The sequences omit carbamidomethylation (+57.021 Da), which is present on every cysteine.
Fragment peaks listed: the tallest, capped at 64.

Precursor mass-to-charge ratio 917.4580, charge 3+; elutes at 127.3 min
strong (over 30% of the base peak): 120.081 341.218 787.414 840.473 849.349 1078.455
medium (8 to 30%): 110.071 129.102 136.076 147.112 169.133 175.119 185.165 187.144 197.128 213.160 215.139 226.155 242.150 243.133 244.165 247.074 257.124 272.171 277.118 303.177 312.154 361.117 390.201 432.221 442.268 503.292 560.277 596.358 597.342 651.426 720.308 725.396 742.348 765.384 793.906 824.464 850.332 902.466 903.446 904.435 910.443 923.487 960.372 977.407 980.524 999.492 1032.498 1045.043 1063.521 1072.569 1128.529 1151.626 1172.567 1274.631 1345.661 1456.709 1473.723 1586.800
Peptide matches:
1) MDNSTIEFLLLQASDGIHHWTPPK - very strong
Modifications: none | Elemental formula: C124H188N32O37S | Bond coverage: 14 of 23 | From protein: Bis(5'-nucleosyl)-tetraphosphatase [asymmetrical] (Nudt2, P56380) | Observed mass: 2749.352 Da
Identified fragments: y1 +K = 147.112 | y2 +P = 244.165 | y3 +P = 341.218 | y4 +T = 442.268 | y7 +HHW = 902.466 | y9 +GI = 1072.569 | y11 +SD = 1274.631 | y12 +A = 1345.661 | y13 +Q = 1473.723 | y14 +L = 1586.800 | y14++ = 793.906 | y17++ +FLL = 980.524 | y18++ +E = 1045.043 | b2 +MD = 247.074 | b3 +N = 361.117 | y1-H2O = 129.102 | y2-H2O = 226.155 | y13-NH3 = 1456.709 | int. IEF = 390.201 | imm(H) = 110.071 | imm(F) = 120.081

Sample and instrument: Biological source: Mus musculus. The digesting enzyme was trypsin. Tandem mass spectra were obtained on Orbitrap Exploris 480 by means of HCD fragmentation.